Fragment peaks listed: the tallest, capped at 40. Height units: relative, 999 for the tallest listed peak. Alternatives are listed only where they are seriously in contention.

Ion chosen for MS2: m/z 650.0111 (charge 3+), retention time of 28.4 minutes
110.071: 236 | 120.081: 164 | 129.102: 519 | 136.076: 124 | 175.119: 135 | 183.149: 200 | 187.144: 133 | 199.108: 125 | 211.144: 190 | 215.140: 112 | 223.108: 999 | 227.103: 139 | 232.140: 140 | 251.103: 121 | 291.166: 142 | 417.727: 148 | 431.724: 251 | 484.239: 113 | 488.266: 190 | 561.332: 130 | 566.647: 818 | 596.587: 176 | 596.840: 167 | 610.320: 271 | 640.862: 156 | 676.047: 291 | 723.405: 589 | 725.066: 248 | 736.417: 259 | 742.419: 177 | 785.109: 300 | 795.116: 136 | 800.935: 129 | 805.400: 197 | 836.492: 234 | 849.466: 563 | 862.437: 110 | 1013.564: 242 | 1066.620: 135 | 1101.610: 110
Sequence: SYPEKEIAGHIIGYVGSK (90%)
Chemical formula: C89H138N22O27
Share of listed intensity explained: 54%
Species: Akkermansia muciniphila
Order taken from the database: S1-Y2, K5-I7, A8-H10, G13-V15, G16-K18
Matched peaks:
291.166 y3
610.320 y6
723.405 y7
836.492 y8
1101.610 y11
736.417 y14 2+
800.935 y15 2+
849.466 y16 2+
566.647 y16 3+
251.103 b2
129.102 y1-H2O
223.108 a2
484.239 internal-PEKE
110.071 imm H
136.076 imm Y

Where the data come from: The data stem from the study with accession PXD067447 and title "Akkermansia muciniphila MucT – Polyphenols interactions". The sample analysed here came from Akkermansia muciniphila ATCC BAA-835. The sample: strain: MucT (ATCC BAA-835); material: cells; medium: basal medium; treatment: vehicle control; time: 21 h. Proteins were digested with trypsin. Instrument: Orbitrap Exploris 480 (fragmentation by HCD).